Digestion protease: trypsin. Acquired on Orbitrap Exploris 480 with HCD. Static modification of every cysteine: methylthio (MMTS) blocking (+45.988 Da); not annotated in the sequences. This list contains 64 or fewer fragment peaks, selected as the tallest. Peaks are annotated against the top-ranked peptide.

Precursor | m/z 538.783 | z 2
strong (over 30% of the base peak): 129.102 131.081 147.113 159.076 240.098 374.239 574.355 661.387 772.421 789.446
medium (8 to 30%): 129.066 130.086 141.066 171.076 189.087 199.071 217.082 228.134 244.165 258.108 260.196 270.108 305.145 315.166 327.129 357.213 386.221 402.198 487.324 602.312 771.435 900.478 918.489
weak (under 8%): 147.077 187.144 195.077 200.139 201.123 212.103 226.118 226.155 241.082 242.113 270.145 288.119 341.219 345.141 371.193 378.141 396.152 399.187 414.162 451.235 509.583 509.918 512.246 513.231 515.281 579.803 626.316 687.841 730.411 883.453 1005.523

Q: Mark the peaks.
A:
y1-H2O: 129.102
y1-NH3: 130.086
a2: 131.081
b2-H2O: 141.066
y1: 147.113
b2: 159.076
int. SE-CO: 189.087
int. SE-H2O: 199.071
int. IN-CO: 200.139
int. SI: 201.123
int. SE: 217.082
int. IN: 228.134
int. EQ-H2O: 240.098
int. EQ: 258.108
y2: 260.196
b3-H2O: 270.108
b3: 288.119
int. SIN: 315.166
int. SEQ-H2O: 327.129
int. INL: 341.219
int. SEQ: 345.141
y3-NH3: 357.213
y3: 374.239
y7-H2O^2: 386.221
int. SSIN: 402.198
y8-NH3^2: 451.235
y4: 487.324
y5: 574.355
y6: 661.387
y7-H2O: 771.435
y7-NH3: 772.421
y7: 789.446
y8-H2O: 900.478
y8: 918.489
y9: 1005.523

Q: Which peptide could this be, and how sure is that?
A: ASEQSSINLK [confident]

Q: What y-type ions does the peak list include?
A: y1, y2, y3, y4, y5, y6, y7, y8 and y9.

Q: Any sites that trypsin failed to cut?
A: None were missed.